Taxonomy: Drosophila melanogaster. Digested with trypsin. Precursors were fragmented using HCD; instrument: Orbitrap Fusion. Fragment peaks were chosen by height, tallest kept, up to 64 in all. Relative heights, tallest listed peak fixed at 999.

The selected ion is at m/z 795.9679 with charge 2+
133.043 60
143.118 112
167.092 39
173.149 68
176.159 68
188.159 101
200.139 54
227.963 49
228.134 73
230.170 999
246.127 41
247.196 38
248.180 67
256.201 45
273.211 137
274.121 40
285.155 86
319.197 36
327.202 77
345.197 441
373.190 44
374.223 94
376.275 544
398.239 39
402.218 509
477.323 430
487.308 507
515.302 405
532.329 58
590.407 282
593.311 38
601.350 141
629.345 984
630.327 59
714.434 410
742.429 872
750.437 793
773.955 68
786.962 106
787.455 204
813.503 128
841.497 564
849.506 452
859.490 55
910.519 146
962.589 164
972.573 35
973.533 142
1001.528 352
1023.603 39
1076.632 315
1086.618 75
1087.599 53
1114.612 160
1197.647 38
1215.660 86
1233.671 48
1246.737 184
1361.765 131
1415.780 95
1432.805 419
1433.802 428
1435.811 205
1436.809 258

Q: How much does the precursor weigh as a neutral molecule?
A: Mass (neutral) 1589.921 Da, computed as (m/z − 1.00728) × 2.

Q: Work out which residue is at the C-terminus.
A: That is lysine (K).

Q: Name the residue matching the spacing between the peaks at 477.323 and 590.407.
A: It works out to 113.084, which fits leucine or isoleucine (L/I) (residue mass 113.084).

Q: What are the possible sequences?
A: [TMT6plex]-DGINLVC[Carbamidomethyl]LTK[TMT6plex] [confident]

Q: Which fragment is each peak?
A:
- 376.275: y1
- 477.323: y2
- 590.407: y3
- 750.437: y4
- 849.506: y5
- 962.589: y6
- 1076.632: y7
- 1246.737: y9
- 345.197: b1
- 402.218: b2
- 515.302: b3
- 629.345: b4
- 742.429: b5
- 841.497: b6
- 1001.528: b7
- 1114.612: b8
- 1215.660: b9
- 1197.647: b9-H2O
- 374.223: a2
- 487.308: a3
- 601.350: a4
- 714.434: a5
- 813.503: a6
- 973.533: a7
- 1086.618: a8
- 786.962: precursor-H2O(2+)
- 787.455: precursor-NH3(2+)
- 200.139: int(IN-CO)
- 228.134: int(IN)
- 246.127: int(C[Carbamidomethyl]L-CO)
- 274.121: int(C[Carbamidomethyl]L)
- 285.155: int(GIN)
- 327.202: int(NLV)
- 373.190: int(LVC[Carbamidomethyl])
- 398.239: int(GINL)
- 133.043: Imm-C(cam)
- 230.170: intact tag